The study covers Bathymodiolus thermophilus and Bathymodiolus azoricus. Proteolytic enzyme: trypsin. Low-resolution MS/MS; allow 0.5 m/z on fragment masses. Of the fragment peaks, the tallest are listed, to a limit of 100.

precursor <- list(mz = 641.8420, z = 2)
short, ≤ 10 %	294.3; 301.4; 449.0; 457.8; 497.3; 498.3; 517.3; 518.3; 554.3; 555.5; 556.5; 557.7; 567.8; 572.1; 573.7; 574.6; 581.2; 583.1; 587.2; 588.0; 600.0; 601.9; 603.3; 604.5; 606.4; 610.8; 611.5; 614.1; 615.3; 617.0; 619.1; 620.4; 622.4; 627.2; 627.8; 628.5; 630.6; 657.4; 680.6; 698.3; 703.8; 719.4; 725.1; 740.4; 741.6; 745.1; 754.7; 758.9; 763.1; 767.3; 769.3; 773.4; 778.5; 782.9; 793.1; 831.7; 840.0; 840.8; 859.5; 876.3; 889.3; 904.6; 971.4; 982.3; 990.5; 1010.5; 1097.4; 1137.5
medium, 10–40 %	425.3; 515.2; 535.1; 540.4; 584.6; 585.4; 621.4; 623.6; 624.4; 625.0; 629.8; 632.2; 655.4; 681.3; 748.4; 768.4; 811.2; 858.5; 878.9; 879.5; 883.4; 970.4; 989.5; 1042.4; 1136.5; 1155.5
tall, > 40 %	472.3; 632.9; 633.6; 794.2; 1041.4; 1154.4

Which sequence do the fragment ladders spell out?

The precursor's neutral mass is 1281.669 Da, given m/z 641.8420 and charge 2+.

y ladder as read from the C-terminus, with water plus a proton (19.018) as the base:
y2 294.3: +275.3 = a mass that would fit F + K/Q, or K/Q + M(+15.99)
y3 425.3: +131.0 = M
y4 554.3: +129.0 = E
y5 655.4: +101.1 = T
y6 768.4: +113.0 = L/I
y7 883.4: +115.0 = D
y8 970.4: +87.0 = S
y9 1041.4: +71.0 = A
y10 1154.4: +113.0 = L/I
From the final y ion to the whole peptide (MH+): 128.3 = K/Q

b series from the N-terminal end, starting value H+ (1.007):
b(n) 515.2: +514.2 = a stretch of undetermined residues
b(n) 858.5: +343.3 = a stretch of undetermined residues
b(n) 989.5: +131.0 = M
b(n) 1136.5: +147.0 = F
Gap between the last b ion and the whole peptide (MH+, less water): 128.2 = K/Q

So the match is KLASDLTEMFK, and its mass works out to 1281.664 Da. These steps cannot tell L from I or K from Q.

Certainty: near certain
Labelled peaks:
632.9 parent-H2O 2+
633.6 parent-NH3 2+
1154.4 y(10)
1041.4 y(9)
970.4 y(8)
1042.4 y(9) M+1
1136.5 b(10)
768.4 y(6)
1155.5 y(10) M+1
858.5 b(8)
989.5 b(9)
515.2 b(5)
655.4 y(5)
425.3 y(3)
883.4 y(7)
1137.5 b(10) M+1
294.3 y(2)
769.3 y(6) M+1
859.5 b(8) M+1
990.5 b(9) M+1
554.3 y(4)
497.3 b(5)-H2O